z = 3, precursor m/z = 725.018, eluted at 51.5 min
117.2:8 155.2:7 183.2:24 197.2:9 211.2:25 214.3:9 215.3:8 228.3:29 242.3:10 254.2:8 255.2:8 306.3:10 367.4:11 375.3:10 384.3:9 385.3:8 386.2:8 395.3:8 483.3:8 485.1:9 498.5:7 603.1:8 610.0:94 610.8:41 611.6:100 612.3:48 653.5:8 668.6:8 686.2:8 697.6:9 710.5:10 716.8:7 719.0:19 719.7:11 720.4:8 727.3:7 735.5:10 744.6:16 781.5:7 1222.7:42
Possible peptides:
* QLIGC[+57.0215]NPSC[+57.0215]FQSAVPHTTR (probable)
Modified residues: carbamidomethylation on C5 and carbamidomethylation on C9
Theoretical neutral mass: 2172.0204 Da
Matched intensity: 31%
Bond coverage: 6 of 18
Source protein: MAGUK p55 subfamily member 4 (Mpp4, Q6P7F1)
Protein positions: 445-463
Protein's organism: Mus musculus
Neutral mass: 2172.032 Da
Identified fragments: 611.6 y5 | 719.0 p-18^3+ | 744.6 y13^2+ | 710.5 y6 | 306.3 y5^2+ | 735.5 y13-18^2+ | 242.3 b2 | 214.3 a2 | 384.3 a4 | 653.5 b11^2+ | 395.3 b4-17 | 781.5 y7

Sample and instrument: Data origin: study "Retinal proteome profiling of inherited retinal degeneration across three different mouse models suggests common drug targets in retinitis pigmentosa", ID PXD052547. In terms of species, the sample is from Mus musculus. Recorded for this sample: material: retina; genotype: RhoP23H/WT heterozygous; health: retinitis pigmentosa model (autosomal dominant). The sample was digested using trypsin. The spectra come from Orbitrap Fusion Lumos, and fragmentation was by HCD. Fragment masses are of low resolution, good to about 0.5 m/z.